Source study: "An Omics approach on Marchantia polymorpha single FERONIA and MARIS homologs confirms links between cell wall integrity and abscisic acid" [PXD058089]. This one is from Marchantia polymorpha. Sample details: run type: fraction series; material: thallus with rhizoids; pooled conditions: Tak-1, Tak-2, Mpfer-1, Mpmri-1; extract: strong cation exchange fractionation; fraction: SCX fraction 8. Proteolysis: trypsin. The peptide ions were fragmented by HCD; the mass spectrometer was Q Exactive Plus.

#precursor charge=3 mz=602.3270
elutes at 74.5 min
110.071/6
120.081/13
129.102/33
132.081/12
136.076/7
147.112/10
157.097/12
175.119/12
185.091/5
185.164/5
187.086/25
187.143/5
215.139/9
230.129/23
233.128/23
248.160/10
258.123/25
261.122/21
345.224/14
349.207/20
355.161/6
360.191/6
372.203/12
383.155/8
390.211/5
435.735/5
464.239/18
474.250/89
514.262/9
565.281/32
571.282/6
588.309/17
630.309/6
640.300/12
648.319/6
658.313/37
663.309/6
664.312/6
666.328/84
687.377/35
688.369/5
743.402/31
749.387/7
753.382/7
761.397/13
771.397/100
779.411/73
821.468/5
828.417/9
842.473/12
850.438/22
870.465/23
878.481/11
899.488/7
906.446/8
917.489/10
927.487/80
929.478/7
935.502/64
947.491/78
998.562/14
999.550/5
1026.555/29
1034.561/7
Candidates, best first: {"LREDGSLVGVLTTDTTK": "99%"}
Modifications: none; Elemental formula: C76H133N21O29; Calculated monoisotopic mass: 1803.9578 Da; Precursor mass error: +0.8 ppm; Share of listed intensity explained: 60%; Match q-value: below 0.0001
Fragment matches: 147.11 (y1) | 248.16 (y2) | 349.21 (y3) | 464.24 (y4) | 565.28 (y5) | 666.33 (y6) | 779.41 (y7) | 390.21 (y7^2+) | 878.48 (y8) | 935.50 (y9) | 1034.56 (y10) | 514.26 (b4) | 571.28 (b5) | 658.31 (b6) | 771.40 (b7) | 870.47 (b8) | 435.74 (b8^2+) | 927.49 (b9) | 1026.56 (b10) | 129.10 (y1-H2O) | 648.32 (y6-H2O) | 761.40 (y7-H2O) | 917.49 (y9-H2O) | 640.30 (b6-H2O) | 753.38 (b7-H2O) | 743.40 (a7) | 842.47 (a8) | 899.49 (a9) | 998.56 (a10) | 157.10 (internal-VG) | 187.14 (internal-LT-CO) | 215.14 (internal-LT)